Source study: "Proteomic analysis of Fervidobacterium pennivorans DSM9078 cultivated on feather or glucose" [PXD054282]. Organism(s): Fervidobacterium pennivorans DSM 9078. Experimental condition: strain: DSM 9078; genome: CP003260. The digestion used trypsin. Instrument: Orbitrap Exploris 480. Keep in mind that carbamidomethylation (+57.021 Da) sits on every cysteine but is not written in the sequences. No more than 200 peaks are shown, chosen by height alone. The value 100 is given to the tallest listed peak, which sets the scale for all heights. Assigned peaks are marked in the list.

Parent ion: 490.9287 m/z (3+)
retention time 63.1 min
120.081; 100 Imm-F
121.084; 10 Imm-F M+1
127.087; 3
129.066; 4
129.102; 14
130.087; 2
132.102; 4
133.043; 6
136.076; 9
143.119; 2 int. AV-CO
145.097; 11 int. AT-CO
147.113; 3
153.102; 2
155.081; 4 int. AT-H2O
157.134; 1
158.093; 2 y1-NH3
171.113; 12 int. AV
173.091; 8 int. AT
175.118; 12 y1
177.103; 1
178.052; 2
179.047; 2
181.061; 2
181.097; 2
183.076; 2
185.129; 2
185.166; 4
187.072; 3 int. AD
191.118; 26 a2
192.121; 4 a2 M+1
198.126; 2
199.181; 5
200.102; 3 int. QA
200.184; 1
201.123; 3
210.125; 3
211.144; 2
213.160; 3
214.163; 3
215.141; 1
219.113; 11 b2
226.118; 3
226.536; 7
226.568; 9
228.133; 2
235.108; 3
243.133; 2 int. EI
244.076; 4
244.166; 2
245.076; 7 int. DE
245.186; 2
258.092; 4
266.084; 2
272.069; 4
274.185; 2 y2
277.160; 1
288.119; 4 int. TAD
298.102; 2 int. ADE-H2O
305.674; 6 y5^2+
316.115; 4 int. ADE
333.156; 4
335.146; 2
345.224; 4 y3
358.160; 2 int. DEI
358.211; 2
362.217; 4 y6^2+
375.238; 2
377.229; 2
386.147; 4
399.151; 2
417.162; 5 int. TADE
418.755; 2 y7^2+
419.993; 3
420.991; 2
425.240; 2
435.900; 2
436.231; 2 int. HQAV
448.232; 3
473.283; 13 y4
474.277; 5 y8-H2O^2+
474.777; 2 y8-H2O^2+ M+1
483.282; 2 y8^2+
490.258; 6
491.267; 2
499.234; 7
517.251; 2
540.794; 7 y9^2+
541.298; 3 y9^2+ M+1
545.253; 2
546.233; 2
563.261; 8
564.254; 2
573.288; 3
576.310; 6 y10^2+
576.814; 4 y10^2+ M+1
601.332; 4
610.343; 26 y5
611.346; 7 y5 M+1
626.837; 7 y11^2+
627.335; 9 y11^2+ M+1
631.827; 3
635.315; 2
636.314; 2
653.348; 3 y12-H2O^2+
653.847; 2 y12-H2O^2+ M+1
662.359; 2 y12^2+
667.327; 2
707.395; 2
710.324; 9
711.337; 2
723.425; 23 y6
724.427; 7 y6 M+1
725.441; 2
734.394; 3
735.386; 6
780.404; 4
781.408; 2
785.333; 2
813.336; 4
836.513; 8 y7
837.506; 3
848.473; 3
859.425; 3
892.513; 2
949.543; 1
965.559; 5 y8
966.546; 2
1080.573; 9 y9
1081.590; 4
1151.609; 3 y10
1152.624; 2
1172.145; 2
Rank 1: FATADEILHQAVR
Probability: 99%
PTMs: none
Chemical formula: C65H103N19O20
Theoretical neutral mass: 1469.7627 Da
Share of listed intensity explained: 60%
From protein: Cell division protein FtsZ (ftsZ, H9UAH5)
Position in protein: 192-204
Protein's organism: Fervidobacterium pennivorans
Specificity: one end was not made by the enzyme
Residues whose order the peaks leave open: none